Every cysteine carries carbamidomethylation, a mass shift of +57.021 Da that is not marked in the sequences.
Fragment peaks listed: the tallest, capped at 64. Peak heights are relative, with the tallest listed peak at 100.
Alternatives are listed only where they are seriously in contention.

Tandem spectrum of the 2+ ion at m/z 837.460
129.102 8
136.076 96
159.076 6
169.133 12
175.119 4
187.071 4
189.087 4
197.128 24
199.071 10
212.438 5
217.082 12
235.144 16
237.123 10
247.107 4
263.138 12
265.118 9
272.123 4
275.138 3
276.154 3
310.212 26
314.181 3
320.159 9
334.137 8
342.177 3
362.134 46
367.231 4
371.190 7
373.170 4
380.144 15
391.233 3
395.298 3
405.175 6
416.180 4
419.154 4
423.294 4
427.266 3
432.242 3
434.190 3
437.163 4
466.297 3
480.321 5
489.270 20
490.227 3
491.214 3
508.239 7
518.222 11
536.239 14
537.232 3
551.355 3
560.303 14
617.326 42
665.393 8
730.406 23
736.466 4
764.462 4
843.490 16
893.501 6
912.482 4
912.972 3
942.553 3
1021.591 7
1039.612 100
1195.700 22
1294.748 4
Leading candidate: not identified

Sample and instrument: Sample organism: Hyphomicrobium sp. MC8b. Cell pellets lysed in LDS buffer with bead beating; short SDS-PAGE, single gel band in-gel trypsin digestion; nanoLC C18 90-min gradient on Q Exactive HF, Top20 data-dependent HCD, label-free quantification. Sample conditions: strain: MC8b; material: cells; medium: mineral minimal medium; time: exponential phase; genome: PRJEB40967. The protease used was trypsin. Mass spectrometer: Q Exactive HF.